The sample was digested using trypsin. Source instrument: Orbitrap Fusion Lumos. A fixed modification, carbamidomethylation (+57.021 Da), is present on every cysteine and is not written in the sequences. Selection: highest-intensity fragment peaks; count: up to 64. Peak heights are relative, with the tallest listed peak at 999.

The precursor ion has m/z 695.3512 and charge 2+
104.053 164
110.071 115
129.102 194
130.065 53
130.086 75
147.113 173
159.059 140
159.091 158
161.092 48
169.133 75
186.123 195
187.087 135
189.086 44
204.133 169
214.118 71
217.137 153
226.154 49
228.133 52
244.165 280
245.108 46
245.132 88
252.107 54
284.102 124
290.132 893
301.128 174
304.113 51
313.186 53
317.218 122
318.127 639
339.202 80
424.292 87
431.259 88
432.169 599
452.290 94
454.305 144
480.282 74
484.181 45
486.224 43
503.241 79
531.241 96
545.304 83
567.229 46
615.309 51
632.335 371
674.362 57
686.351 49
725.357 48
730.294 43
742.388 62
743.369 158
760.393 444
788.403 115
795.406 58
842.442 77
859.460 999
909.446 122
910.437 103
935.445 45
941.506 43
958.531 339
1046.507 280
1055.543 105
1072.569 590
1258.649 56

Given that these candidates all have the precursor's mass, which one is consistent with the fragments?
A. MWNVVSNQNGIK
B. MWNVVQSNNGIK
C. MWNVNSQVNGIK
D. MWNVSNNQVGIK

MWNVVQSNNGIK, candidate B. Series b and y, matched ions: 11 for A, 13 for B, 10 for C and 9 for D.

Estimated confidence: 98%
Peaks accounted for: [(147.113, "y1"), (317.218, "y3"), (431.259, "y4"), (545.304, "y5"), (632.335, "y6"), (760.393, "y7"), (859.460, "y8"), (958.531, "y9"), (1072.569, "y10"), (1258.649, "y11"), (318.127, "b2"), (432.169, "b3"), (531.241, "b4"), (129.102, "y1-H2O"), (130.086, "y1-NH3"), (615.309, "y6-NH3"), (742.388, "y7-H2O"), (743.369, "y7-NH3"), (842.442, "y8-NH3"), (941.506, "y9-NH3"), (1055.543, "y10-NH3"), (290.132, "a2"), (503.241, "a4"), (186.123, "internal NV-CO"), (214.118, "internal NV"), (228.133, "internal VQ"), (301.128, "internal WN"), (313.186, "internal NVV"), (104.053, "imm M"), (159.091, "imm W")]